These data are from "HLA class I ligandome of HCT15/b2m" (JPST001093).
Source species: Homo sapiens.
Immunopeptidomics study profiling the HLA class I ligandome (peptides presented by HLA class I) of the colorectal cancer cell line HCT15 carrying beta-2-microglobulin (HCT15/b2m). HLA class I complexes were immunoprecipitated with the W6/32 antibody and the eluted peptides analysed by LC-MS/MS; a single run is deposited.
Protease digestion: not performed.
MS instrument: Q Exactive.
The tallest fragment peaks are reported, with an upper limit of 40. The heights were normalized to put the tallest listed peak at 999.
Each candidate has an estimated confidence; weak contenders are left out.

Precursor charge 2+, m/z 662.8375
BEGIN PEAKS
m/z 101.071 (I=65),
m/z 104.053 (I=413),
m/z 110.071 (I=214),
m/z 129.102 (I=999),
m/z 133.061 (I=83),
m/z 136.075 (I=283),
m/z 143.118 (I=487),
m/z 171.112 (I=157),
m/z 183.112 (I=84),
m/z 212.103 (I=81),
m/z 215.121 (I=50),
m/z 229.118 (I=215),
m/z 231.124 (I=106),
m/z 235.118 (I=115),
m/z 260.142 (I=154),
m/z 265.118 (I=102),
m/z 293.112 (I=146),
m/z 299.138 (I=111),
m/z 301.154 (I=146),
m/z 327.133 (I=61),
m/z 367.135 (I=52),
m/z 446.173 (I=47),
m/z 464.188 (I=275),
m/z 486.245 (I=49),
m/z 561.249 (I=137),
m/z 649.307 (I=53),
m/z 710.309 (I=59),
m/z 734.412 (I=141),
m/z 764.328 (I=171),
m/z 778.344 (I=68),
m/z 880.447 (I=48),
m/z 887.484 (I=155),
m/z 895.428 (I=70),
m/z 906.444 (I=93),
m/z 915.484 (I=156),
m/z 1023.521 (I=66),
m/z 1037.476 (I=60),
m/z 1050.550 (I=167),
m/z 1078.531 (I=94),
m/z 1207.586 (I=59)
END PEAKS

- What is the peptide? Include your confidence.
  1. GLMKGKHYYEV [very high, 99%]

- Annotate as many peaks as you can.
  710.309 y(5)
895.428 y(7)
1023.521 y(8)
171.112 b(2)
915.484 b(8)
1207.586 b(10)
229.118 y(2)-H2O
734.412 b(7)-H2O
143.118 a(2)
887.484 a(8)
464.188 internal HYY
486.245 internal GKHY
104.053 M immonium
110.071 H immonium
136.075 Y immonium

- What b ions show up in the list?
  b2, b8 and b10.

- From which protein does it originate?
  ATP-dependent RNA helicase DDX1 (DDX1, Q92499), residues 127 to 137.

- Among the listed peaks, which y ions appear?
  y5, y7 and y8.